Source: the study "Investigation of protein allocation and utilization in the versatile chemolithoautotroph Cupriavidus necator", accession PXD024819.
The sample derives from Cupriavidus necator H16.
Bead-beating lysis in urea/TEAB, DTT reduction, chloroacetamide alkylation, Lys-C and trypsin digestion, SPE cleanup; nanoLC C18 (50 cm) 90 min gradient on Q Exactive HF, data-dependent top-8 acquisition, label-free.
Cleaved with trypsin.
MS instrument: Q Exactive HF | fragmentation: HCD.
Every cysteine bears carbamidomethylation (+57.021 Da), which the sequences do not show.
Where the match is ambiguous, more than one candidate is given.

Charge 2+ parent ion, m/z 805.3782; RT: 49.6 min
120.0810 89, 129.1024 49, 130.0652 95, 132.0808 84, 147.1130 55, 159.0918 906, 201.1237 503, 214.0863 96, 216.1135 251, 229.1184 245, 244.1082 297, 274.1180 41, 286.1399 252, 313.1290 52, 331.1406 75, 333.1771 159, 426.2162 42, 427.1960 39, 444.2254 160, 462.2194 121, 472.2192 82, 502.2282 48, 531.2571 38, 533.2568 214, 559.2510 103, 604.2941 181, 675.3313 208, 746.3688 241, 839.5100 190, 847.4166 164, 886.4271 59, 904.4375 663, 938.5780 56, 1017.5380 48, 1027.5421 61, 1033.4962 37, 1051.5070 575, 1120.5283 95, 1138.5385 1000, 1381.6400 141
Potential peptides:
1. DIGWSFGTAAAAEGEK, 99%
PTMs: none; Elemental formula: C71H104N18O25; Theoretical neutral mass: 1608.7420 Da; Matched intensity: 90%; Bond coverage: 13 of 15; Source protein: Phosphomannomutase (manB2, Q0K7R0); Position in protein: 28-43; Species: Cupriavidus necator
Peak assignments: y1 = 147.1130, y3 = 333.1771, y4 = 462.2194, y5 = 533.2568, y6 = 604.2941, y7 = 675.3313, y8 = 746.3688, y9 = 847.4166, y10 = 904.4375, y11 = 1051.5070, y12 = 1138.5385, y14 = 1381.6400, b2 = 229.1184, b3 = 286.1399, b4 = 472.2192, b5 = 559.2510, y1-H2O = 129.1024, y10-H2O = 886.4271, y11-H2O = 1033.4962, y12-H2O = 1120.5283, a2 = 201.1237, a4 = 444.2254, a5 = 531.2571, internal-GW-CO = 216.1135, internal-GW = 244.1082, internal-WS = 274.1180, internal-GWS-H2O = 313.1290, internal-GWS = 331.1406, immonium F = 120.0810, immonium W = 159.0918